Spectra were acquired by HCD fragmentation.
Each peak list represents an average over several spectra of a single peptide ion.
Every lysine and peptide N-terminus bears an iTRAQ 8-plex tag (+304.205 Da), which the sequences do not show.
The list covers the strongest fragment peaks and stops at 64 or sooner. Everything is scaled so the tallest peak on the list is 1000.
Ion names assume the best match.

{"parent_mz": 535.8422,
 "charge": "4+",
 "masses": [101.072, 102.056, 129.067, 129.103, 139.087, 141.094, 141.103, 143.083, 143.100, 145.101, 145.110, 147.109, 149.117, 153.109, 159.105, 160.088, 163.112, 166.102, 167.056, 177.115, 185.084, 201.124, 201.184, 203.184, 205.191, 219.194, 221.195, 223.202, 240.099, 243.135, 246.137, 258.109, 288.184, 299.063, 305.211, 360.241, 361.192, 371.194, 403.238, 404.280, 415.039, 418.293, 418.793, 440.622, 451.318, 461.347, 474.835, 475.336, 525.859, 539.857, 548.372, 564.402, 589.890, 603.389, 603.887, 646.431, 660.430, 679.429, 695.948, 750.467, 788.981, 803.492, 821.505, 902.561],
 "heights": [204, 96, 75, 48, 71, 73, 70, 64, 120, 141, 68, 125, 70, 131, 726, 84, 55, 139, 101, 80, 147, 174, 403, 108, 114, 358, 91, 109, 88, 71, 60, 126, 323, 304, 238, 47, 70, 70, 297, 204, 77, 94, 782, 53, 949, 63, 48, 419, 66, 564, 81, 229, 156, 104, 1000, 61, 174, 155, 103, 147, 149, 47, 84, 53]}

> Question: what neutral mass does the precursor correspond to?
2139.340 Da, where the mass equals 4 times (m/z − 1.00728).

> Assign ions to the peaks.
603.89,b_5^2
451.32,y_1
418.79,b_2^2
539.86,b_4^2
475.34,b_3^2
305.21,cleaved tag
564.40,y_2
101.07,Imm-Q
404.28,b_1
660.43,b_6^2
679.43,y_3
788.98,b_9^2
750.47,y_4
258.11,int(EQ)
695.95,b_7^2
102.06,Imm-E
240.10,int(EQ-18)
821.51,y_5
243.14,int(LE)
371.19,int(LEQ)
143.08,int(AA)
803.49,y_5-18

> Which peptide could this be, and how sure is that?
1) VKLEQIAADIK | 99%

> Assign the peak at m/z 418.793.
m/z 418.793, ion b_2^2, the first 2 residues (VK), charge 2+.